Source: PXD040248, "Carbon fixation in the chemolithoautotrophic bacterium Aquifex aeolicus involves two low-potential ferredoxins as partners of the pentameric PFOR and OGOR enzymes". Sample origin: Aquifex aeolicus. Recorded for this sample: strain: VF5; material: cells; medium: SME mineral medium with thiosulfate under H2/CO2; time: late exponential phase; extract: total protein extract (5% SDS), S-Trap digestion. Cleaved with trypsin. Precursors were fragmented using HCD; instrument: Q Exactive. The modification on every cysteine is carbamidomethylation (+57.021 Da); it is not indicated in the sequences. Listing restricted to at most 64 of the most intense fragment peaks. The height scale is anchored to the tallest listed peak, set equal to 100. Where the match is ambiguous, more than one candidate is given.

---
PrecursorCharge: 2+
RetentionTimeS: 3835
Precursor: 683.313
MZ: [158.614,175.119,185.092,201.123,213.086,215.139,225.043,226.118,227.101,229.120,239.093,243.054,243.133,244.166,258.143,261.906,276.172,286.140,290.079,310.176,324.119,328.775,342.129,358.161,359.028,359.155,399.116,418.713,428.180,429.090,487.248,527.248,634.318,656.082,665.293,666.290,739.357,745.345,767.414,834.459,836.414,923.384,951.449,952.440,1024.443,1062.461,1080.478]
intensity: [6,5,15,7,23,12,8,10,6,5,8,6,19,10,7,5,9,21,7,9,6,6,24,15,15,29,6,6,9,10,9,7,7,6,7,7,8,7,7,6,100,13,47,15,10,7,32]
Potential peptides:
- GDIEDPNSEVYK: fairly high
PTMs: none
Chemical formula: C58H88N14O24
Theoretical neutral mass: 1364.6096 Da
Backbone bonds with an ion: 5 of 11
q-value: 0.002
Organism: Aquifex aeolicus
Residues the ladder does not order: G1-I3, N7-V10, Y11-K12
Fragment assignments:
y2 310.176
y6 739.357
y7 836.414
y7++ 418.713
y8 951.449
y9 1080.478
b3 286.140
y9-H2O 1062.461
a3 258.143
internal EDP-H2O 324.119
internal EDP 342.129
internal DIE 358.161
internal PNSE 428.180
internal PNSEV 527.248